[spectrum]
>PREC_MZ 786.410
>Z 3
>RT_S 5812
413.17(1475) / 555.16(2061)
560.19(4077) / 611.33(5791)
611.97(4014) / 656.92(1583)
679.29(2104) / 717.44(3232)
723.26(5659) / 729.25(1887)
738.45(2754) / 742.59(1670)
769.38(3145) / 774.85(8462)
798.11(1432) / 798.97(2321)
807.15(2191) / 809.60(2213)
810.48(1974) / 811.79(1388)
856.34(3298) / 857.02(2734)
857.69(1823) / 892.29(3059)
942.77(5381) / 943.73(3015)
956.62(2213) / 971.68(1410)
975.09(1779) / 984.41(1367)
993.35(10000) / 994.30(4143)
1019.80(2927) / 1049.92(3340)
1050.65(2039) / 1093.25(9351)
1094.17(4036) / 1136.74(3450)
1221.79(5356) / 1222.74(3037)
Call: unidentified
Neutral mass: 2356.208 Da

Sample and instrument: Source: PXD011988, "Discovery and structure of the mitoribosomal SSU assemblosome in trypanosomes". The sample under study is from Trypanosoma brucei brucei TREU927. Experimental condition: strain: TREU927; material: affinity-purified mitoribosomal small subunit assembly intermediate. Cleaved with trypsin. Tandem mass spectra were obtained on LTQ Orbitrap Elite. Low-resolution MS/MS; allow 0.5 m/z on fragment masses.